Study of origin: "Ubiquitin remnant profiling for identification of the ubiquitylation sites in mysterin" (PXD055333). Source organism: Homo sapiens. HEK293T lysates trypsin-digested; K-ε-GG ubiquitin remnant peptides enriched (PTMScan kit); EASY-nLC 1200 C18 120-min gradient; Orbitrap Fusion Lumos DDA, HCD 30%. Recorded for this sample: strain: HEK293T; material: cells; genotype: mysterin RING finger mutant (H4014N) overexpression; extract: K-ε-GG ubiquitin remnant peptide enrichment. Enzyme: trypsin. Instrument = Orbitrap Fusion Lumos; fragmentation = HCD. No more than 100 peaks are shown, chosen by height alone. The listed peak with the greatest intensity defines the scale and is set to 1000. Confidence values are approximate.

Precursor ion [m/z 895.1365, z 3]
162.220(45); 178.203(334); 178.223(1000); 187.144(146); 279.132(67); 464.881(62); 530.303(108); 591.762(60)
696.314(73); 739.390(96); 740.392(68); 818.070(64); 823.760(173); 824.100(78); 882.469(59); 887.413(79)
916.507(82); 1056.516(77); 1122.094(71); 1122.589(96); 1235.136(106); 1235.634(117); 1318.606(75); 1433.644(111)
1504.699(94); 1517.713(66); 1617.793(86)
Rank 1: TIPEASALGLILADSDEASGK[+114.0429]GNLAR [0.90]
Modifications: a diglycine remnant of ubiquitin on K21; Elemental formula: C113H191N33O42; Backbone bonds with an ion: 7 of 25; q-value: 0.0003; From protein: PAN2-PAN3 deadenylation complex catalytic subunit PAN2 (PAN2, Q504Q3); Neutral mass: 2682.388 Da; Order not fixed by the main ion series: T1-I2, P3-E4, A5-I11, D14-A18, S19-K21, G22-R26
Labelled peaks:
  187.144 a2
  530.303 y5
  823.760 y24^3+
  824.100 y24^3+ isotope
  916.507 y8
  1122.094 y22^2+
  1122.589 y22^2+ isotope
  1235.136 y24^2+
  1235.634 y24^2+ isotope
  1433.644 y13
  1504.699 y14
  1617.793 y15